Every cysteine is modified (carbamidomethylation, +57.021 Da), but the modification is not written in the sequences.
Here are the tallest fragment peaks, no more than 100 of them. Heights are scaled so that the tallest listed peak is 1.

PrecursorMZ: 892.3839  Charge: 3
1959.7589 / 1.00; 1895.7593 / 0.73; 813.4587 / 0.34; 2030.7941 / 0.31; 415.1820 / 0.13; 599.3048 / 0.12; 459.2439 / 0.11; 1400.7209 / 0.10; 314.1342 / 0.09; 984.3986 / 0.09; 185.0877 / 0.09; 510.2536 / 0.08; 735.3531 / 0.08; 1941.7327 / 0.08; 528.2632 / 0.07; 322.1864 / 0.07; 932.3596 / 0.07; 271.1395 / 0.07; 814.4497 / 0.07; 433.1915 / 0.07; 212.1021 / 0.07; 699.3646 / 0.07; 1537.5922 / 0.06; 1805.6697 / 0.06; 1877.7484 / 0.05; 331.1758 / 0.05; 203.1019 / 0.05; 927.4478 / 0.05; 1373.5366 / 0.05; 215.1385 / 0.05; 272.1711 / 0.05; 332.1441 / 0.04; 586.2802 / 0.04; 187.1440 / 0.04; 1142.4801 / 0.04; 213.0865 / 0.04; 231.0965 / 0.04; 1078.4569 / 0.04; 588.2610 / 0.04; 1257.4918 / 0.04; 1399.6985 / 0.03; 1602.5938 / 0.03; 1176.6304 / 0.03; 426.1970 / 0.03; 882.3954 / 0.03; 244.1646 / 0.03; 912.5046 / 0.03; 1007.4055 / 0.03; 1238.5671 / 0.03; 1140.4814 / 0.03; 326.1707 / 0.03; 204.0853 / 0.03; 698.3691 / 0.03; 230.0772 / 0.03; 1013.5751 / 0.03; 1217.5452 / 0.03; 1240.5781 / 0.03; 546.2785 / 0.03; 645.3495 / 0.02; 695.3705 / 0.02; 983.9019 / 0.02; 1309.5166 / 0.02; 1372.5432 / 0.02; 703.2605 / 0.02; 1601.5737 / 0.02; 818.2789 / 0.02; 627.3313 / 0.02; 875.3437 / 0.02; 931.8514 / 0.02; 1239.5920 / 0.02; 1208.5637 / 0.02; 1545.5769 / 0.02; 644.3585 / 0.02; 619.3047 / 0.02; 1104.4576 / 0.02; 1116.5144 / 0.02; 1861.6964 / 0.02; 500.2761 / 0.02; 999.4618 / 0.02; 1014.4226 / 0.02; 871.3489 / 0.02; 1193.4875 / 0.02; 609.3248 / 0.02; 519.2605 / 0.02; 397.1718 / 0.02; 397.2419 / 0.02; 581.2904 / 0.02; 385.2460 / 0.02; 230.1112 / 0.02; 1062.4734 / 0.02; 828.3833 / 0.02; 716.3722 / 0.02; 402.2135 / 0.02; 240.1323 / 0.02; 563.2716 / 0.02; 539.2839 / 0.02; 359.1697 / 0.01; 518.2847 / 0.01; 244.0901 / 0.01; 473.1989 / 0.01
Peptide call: TTETLVAPGGFGGDDDEMM[Oxidation]FEHFR
Estimated confidence: 0.90
Alternative assignments: TTETLVAPGGFGGDDDEM[Oxidation]MFEHFR [0.05]
Positional isomers that this scan does not fully resolve.
Chemical formula: C115H167N29O41S2; Theoretical neutral mass: 2674.1316 Da; Share of listed intensity explained: 59%; Backbone bonds with an ion: 16 of 23; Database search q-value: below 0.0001; Species: Sordaria macrospora; Residues whose order the peaks leave open: G10-F11, G12-D14, E17-M18, F20-E21, F23-R24
Fragment assignments for the first candidate: 187.1440 [TL-CO internal], 203.1019 [b_2], 212.1021 [PGG internal], 213.0865 [TE-H2O internal], 215.1385 [TL internal], 230.0772 [GGD internal], 231.0965 [TE internal], 314.1342 [b_3-H2O], 322.1864 [y_2], 332.1441 [b_3], 359.1697 [PGGF internal], 385.2460 [TLVA internal], 415.1820 [b_4-H2O], 433.1915 [b_4], 459.2439 [y_3], 528.2632 [b_5-H2O], 546.2785 [b_5], 627.3313 [b_6-H2O], 645.3495 [b_6], 698.3691 [b_7-H2O], 716.3722 [b_7], 735.3531 [y_5], 882.3954 [y_6], 931.8514 [y_16 2+], 1007.4055 [y_18-NH3 2+], 1142.4801 [y_8], 1257.4918 [y_9], 1372.5432 [y_10], 1537.5922 [y_13-CH4SO], 1601.5737 [y_13], 1805.6697 [y_15], 1895.7593 [y_17-CH4SO], 1941.7327 [y_17-H2O], 1959.7589 [y_17], 2030.7941 [y_18]

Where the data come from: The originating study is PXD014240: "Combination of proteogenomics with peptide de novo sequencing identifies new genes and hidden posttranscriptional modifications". organism=Sordaria macrospora. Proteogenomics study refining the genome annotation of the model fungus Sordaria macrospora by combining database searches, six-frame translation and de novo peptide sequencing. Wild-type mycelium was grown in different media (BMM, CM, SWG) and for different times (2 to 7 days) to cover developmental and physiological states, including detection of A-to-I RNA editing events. The sample: strain: R19027 (wild type); genotype: wild type; genome: PRJNA391581; material: mycelium; time: 7 days; medium: BMM liquid medium; method: trypsin digestion, pH 8. Peptides were generated by digestion with trypsin.